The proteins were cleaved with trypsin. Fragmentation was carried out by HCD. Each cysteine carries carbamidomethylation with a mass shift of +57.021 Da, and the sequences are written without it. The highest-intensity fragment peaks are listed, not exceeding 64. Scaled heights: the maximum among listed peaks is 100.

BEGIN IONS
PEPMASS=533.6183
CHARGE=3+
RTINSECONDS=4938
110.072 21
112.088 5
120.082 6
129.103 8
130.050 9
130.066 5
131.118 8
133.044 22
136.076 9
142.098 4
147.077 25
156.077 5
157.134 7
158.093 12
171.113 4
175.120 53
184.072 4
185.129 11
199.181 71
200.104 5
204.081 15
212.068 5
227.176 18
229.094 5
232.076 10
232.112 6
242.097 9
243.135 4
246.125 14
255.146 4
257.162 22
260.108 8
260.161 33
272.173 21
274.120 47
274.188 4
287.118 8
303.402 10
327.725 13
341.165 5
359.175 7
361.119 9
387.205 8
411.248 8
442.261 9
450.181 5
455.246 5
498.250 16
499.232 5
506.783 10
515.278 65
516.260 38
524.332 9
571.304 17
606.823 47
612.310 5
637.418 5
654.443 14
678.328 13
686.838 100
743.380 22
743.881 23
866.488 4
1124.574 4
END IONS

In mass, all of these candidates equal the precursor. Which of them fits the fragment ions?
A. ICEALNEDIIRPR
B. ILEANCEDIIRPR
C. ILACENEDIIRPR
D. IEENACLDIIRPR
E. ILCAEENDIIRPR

E = ILCAEENDIIRPR.

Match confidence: near certain, 99%
Fragment ions:
y(11)++	686.838
a(2)	199.181
y(1)	175.120
y(10)++	606.823
y(12)++ iso1	743.881
imm C(cam)	133.044
y(12)++	743.380
y(2)	272.173
b(2)	227.176
y(9)++	571.304
int. CA-CO	204.081
y(5)	654.443
y(5)++	327.725
y(11)-NH3++	678.328
y(1)-NH3	158.093
y(8)++	506.783
int. CA	232.076
int. CAE	361.119
y(7)++	442.261
y(4)-NH3	524.332
y(3)-NH3	411.248
b(3)	387.205
y(5)-NH3	637.418
imm R-NH3	112.088
y(9)-NH3	1124.574
y(2)-NH3	255.146
y(7)-NH3	866.488